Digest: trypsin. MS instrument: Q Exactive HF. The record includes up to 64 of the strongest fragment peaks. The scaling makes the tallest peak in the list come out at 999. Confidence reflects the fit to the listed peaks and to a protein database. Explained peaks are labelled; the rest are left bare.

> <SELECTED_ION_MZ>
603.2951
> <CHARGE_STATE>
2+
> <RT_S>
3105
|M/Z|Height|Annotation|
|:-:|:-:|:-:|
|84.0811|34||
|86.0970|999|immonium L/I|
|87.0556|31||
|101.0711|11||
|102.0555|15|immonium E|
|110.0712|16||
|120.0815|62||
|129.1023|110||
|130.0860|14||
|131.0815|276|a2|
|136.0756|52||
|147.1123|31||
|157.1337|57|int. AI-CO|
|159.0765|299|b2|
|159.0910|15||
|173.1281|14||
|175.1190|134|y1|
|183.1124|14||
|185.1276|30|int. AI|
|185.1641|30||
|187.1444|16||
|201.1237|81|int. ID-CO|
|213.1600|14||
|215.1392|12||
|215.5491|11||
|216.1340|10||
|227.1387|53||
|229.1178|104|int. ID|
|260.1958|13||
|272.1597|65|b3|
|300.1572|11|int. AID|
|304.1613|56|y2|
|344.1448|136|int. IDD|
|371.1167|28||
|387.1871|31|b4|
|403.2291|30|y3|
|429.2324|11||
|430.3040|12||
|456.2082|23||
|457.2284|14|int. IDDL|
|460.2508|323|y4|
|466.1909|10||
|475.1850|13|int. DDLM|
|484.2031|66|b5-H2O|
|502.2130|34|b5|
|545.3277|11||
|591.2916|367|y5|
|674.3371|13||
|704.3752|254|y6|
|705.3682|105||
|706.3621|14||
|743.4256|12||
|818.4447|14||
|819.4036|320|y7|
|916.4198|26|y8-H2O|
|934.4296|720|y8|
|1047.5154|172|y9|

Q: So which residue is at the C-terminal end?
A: R = arginine.

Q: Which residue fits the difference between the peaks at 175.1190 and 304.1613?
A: The residue matching the gap of 129.0423 is glutamate (E), residue mass 129.0426.

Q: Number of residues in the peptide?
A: It has 11 residues.

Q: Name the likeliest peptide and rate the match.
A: SAIDDLMGVER - near certain, 99%

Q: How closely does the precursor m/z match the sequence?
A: The error is -0.1 ppm, given a calculated m/z of 603.2952.